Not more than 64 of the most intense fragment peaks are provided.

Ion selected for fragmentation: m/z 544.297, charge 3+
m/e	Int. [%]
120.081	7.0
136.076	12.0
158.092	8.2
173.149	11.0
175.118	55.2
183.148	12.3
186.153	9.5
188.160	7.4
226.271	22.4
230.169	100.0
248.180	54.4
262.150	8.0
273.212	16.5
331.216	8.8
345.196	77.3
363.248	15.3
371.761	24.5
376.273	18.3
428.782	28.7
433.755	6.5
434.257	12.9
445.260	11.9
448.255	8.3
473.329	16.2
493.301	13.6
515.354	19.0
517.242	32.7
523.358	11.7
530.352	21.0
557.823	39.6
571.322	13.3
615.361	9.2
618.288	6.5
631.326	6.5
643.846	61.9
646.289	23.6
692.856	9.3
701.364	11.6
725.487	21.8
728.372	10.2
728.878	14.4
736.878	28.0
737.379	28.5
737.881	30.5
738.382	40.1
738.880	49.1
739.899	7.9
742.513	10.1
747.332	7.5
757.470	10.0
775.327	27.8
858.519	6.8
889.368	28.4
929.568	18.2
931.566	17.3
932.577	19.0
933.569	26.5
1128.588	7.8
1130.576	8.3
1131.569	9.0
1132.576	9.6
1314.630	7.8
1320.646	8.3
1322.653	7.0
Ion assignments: y1-NH3 158.092, y1 175.118, whole tag 230.169, b1 345.196, y4-NH3^2+ 363.248, y4^2+ 371.761, y5^2+ 428.782, y6^2+ 493.301, y2-NH3 515.354, b3 517.242, y7^2+ 557.823, a4 618.288, y9^2+ 643.846, b4 646.289, y4-NH3 725.487, b9^2+ 728.878, y4 742.513, a5 747.332, b5 775.327, b6 889.368
Assignment: (+229.16)-N(+0.98)GDEENPLK(+229.16)R
Match confidence: 99%
PTMs: a TMT 6/10/11-plex tag on the N-terminus, deamidation on N1 and a TMT 6/10/11-plex tag on K9 | Molecular formula: C63[13C]8H117N17[15N]2O24 | Share of listed intensity explained: 48% | Backbone bonds with an ion: 6 of 9 | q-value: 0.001 | Species: Homo sapiens | Order not shown by the fragments: G2-D3, P7-K9

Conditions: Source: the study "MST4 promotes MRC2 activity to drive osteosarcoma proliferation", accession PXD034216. Sample organism: Homo sapiens. Conditions of this sample: strain: SaOS-2; material: osteosarcoma cells; tmt mix: MST4 overexpression and empty vector control, three replicates each. Digestion: trypsin. For these measurements the instrument was Orbitrap Fusion and fragmentation was done by HCD.